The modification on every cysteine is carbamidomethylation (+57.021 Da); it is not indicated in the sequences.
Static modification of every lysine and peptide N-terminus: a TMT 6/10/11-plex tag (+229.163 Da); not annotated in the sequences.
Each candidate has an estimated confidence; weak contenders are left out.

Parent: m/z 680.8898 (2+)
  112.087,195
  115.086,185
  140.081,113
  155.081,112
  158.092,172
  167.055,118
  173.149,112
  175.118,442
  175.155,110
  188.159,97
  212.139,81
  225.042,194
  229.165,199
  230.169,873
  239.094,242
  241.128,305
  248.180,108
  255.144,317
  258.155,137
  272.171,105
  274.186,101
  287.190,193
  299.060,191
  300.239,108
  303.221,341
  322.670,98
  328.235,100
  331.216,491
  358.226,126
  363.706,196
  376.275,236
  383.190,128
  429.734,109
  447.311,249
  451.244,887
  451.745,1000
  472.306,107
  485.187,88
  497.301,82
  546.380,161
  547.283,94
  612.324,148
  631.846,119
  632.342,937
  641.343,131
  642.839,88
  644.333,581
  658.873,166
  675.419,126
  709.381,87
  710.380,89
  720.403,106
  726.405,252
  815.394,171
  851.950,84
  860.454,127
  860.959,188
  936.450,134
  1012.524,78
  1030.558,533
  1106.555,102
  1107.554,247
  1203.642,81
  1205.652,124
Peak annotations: y1 = 376.275; y2 = 447.311; y3 = 546.380; y4 = 675.419; y7 = 1030.558; b1 = 331.216; b5 = 815.394; a1 = 303.221; tag ion = 230.169
Top hit: TPEEEVAK
Chance of being right: 99%
Molecular formula: C54[13C]8H103N11[15N]2O20
Mass error: -0.1 ppm
Intensity explained: 23%
Bond coverage: 5 of 7
Protein: Phototropin (PHOT, Q8LPD9)
Location: 332-339
Taxon: Chlamydomonas reinhardtii
Neutral mass: 1359.765 Da
Order not fixed by the main ion series: P2-E4

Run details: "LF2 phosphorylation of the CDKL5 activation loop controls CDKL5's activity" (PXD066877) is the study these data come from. The analysed material came from Chlamydomonas reinhardtii. Recorded for this sample: method: TMT 6-plex, Q Exactive Plus. Peptides were produced with trypsin as the protease. Fragmentation: HCD.